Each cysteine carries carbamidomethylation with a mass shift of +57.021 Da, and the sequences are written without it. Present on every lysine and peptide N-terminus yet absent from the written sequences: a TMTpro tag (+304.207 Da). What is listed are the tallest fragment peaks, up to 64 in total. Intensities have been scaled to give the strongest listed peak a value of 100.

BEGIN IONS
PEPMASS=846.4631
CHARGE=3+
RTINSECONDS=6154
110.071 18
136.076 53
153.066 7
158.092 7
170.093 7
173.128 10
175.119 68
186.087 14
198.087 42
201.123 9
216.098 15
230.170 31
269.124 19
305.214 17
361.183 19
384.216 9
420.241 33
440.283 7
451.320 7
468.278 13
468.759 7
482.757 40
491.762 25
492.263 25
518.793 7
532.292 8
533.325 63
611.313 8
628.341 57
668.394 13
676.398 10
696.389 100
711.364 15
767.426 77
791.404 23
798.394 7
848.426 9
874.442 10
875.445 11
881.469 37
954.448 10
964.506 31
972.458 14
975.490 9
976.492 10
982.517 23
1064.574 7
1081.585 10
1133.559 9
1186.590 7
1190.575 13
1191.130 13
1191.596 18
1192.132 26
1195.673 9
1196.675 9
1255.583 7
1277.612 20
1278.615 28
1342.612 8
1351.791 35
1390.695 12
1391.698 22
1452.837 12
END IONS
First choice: YGGESSSITPLEELYKR
How sure: high
Modifications: only the fixed ones
Formula: C101[13C]14H183N23[15N]4O36
Calculated mass: 2536.3670 Da
Explained intensity: 21%
Cleavages seen: 7 of 16
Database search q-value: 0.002
From protein: Rab GDP dissociation inhibitor alpha (GDI1, P31150)
Location: 39-55
Precursor neutral mass: 2536.367 Da
Termini: one end was not made by the enzyme
Identified fragments: 175.119 [y1] | 1351.791 [y8] | 676.398 [y8^2] | 1452.837 [y9] | 468.278 [b1] | 711.364 [b4] | 798.394 [b5] | 972.458 [b7] | 1186.590 [b9] | 158.092 [y1-NH3] | 954.448 [b7-H2O] | 440.283 [a1] | 136.076 [immonium Y] | 305.214 [tag ion]

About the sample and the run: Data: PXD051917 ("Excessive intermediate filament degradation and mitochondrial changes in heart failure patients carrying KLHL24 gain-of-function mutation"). Species sampled: Homo sapiens. Digestion of the proteins employed trypsin. Setup: Orbitrap Exploris 480, HCD.